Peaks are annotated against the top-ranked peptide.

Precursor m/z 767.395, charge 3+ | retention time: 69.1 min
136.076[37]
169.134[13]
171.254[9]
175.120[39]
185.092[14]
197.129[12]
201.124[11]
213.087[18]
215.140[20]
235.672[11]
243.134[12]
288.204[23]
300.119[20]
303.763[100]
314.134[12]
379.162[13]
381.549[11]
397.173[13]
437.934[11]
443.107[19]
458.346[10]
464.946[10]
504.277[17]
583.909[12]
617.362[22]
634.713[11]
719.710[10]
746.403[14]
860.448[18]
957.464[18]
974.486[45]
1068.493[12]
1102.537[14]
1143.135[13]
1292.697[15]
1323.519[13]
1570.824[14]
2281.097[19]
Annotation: y1 175.12, a2 215.14, b2 243.13, y2 288.20, int(SPD) 300.12, int(PDT) 314.13, y4 504.28, y5 617.36, y6 746.40, y7 860.45, y8-NH3 957.46, y8 974.49
Leading candidate: EISPDTTLLDLQNNEISELR, probable
Modifications: none
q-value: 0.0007
Precursor neutral mass: 2299.163 Da
Order not shown by the fragments: E1-I2, S3-Q12, S17-E18

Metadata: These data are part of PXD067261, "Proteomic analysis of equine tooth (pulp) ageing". Origin (species): Equus caballus. Label-free proteomics of horse cheek tooth dental pulp to characterise protein changes with ageing and dental disease. Teeth came from mature adult, old healthy and diseased (apical infection) horses, with old healthy teeth as age-matched controls for disease. Recorded for this sample: material: dental pulp of cheek tooth; extract: guanidine hydrochloride extract. Protein cleavage by trypsin. For these measurements the instrument was Q Exactive HF.